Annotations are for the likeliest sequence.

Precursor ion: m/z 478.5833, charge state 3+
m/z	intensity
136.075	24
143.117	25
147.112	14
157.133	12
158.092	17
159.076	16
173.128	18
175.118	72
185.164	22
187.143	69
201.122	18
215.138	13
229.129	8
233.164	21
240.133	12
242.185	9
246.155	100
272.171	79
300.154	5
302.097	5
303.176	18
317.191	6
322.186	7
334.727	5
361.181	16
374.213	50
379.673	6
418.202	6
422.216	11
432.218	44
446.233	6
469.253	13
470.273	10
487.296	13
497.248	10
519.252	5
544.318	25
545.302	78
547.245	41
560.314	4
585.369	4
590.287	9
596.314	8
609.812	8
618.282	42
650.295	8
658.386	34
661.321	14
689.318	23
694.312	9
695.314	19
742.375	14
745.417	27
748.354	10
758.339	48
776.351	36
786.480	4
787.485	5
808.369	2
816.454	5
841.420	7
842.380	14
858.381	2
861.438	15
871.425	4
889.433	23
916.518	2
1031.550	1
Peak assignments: 175.118 is y1 +R | 246.155 is y2 +A | 361.181 is y3 +D | 432.218 is y4 +A | 545.302 is y5 +L | 745.417 is y7 +TV | 816.454 is y8 +A | 418.202 is b4 | 547.245 is b5 +E | 618.282 is b6 +A | 689.318 is b7 +A | 889.433 is b9 +TV | 158.092 is y1-NH3 | 229.129 is y2-NH3 | 871.425 is b9-H2O | 303.176 is a3 | 519.252 is a5 | 590.287 is a6 | 661.321 is a7 | 861.438 is a9 | 300.154 is internal-LAD
ID: RSSSEAATVLADAR
Probability: 60%
Alternatives: RSSSEAATLVADAR (prob. 10%)
Precursor neutral mass: 1432.728 Da

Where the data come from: The proteins underwent trypsin digestion. Instrument | Q Exactive.